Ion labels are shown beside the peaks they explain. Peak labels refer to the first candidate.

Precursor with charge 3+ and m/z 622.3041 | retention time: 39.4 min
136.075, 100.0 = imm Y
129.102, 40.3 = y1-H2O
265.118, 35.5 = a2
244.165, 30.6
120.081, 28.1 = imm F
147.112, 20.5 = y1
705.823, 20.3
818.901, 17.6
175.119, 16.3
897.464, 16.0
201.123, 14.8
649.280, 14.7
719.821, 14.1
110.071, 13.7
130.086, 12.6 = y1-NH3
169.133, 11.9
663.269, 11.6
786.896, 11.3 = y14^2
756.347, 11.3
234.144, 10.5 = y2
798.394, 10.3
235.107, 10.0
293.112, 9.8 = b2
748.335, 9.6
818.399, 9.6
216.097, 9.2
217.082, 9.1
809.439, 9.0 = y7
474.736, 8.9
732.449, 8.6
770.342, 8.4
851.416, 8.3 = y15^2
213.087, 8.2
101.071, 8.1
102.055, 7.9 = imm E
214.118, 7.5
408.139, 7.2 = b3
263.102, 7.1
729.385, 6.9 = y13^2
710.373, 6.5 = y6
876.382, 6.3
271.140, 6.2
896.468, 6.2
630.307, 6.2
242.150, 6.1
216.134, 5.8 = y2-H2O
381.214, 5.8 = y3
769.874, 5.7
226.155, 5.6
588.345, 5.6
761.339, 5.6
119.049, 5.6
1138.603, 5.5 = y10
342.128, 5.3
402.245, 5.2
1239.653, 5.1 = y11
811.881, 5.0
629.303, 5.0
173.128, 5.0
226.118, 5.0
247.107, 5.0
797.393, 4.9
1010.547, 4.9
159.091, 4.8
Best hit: YEDFATSNKVDLTFSK (prob. 99%)
Calculated mass: 1863.8891 Da; Error: +0.8 ppm; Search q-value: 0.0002; Residues whose order the peaks leave open: F4-A5, S7-K9, D11-T13

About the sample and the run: The digestion used trypsin. The mass spectrometer was Q Exactive HF-X.